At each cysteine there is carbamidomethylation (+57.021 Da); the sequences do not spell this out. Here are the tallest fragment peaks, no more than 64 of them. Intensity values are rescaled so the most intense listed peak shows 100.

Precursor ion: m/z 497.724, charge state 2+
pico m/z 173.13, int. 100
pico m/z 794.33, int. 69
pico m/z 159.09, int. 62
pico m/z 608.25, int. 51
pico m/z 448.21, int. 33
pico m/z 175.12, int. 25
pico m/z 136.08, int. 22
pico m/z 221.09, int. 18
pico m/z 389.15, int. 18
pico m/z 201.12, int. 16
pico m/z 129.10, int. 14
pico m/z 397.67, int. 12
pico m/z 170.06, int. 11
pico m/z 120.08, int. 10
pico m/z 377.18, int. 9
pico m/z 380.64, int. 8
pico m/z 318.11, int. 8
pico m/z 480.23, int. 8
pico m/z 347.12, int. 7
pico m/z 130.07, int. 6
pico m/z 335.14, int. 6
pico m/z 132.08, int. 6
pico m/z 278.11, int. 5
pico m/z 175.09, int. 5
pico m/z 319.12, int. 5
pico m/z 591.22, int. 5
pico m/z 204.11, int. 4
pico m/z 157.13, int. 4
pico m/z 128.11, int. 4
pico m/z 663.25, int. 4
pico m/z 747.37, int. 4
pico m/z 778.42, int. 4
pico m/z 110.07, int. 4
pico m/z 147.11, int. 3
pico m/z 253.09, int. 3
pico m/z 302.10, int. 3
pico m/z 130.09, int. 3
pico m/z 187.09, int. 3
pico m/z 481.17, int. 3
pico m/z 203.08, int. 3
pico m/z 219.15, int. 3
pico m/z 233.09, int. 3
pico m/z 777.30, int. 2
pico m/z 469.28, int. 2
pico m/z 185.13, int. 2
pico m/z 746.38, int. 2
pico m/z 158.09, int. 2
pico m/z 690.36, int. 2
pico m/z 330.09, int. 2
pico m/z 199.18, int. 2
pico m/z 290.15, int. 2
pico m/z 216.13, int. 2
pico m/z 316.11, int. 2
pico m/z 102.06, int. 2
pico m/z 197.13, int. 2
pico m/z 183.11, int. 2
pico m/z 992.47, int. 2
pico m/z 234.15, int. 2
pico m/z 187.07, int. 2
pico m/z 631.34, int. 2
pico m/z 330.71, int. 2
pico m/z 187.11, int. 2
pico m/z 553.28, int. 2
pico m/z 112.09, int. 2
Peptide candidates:
* SIWCASDR, probability 99%
Molecular formula: C41H63N13O14S
Protein match: Thiol:disulfide interchange protein (C7S16_4102, A0AAW9CTA6)
Position in protein: 167-174
Protein's organism: Burkholderia thailandensis
Measured neutral mass: 993.433 Da
What each peak is: 173.13 = a2, 794.33 = y6, 159.09 = immonium W, 608.25 = y5, 448.21 = y4, 175.12 = y1, 389.15 = y6-NH3++, 201.12 = b2, 397.67 = y6++, 377.18 = y3, 347.12 = internal WC, 319.12 = internal WC-CO, 591.22 = y5-NH3, 777.30 = y6-NH3, 158.09 = y1-NH3, 290.15 = y2, 183.11 = b2-H2O, 112.09 = immonium R-NH3

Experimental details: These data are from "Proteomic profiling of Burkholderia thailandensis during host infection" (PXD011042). Species in the dataset: Homo sapiens and Burkholderia thailandensis. Recorded for this sample: extract: total lysate (input); fraction: gel band 10. The proteins were cleaved with trypsin. Spectrometer: Q Exactive.